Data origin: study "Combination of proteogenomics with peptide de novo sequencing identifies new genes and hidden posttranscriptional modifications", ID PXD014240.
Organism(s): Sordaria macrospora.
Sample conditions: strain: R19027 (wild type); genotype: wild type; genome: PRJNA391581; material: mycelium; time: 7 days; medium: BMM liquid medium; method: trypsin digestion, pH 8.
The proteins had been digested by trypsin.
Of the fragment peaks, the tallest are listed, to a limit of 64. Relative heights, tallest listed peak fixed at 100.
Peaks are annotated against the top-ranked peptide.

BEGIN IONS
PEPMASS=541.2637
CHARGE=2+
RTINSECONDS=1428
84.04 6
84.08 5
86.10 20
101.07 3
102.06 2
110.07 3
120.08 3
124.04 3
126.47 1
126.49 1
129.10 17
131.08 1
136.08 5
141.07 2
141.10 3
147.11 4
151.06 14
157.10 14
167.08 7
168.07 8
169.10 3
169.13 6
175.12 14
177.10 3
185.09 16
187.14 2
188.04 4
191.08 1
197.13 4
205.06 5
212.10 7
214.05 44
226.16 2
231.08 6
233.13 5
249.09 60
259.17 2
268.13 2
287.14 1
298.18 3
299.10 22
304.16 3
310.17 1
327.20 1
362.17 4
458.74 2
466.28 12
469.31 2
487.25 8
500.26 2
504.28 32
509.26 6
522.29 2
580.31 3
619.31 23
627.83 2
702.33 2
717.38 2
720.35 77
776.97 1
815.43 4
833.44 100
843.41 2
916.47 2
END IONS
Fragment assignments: y1+ +R at 175.12, y2+ +E at 304.16, y4+ +SI at 504.28, y5+ +D at 619.31, y6+ +T at 720.35, y7+ +I at 833.44, b2+ +TM(+15.99) at 249.09, b3+ +I at 362.17, y2-NH3+ at 287.14, y4-NH3+ at 487.25, y6-H2O+ at 702.33, y7-H2O+ at 815.43, y8-CH4SO+ at 916.47, b2-CH4SO+ at 185.09, b2-H2O+ at 231.08, b3-CH4SO+ at 298.18, b8-CH4SO+ at 843.41, p-CH4SO++ at 509.26, Imm-E-H2O at 84.04, Imm-L/I at 86.10, Imm-E at 102.06
Interpretation: TM(+15.99)ITDSIER (confidence 99%)
Chemical formula: C43H76N12O18S
Monoisotopic mass: 1080.5121 Da
Mass error: +0.7 ppm
Cleavages seen: 6 of 8
Species: Sordaria macrospora
Order not shown by the fragments: T1-M2, S6-I7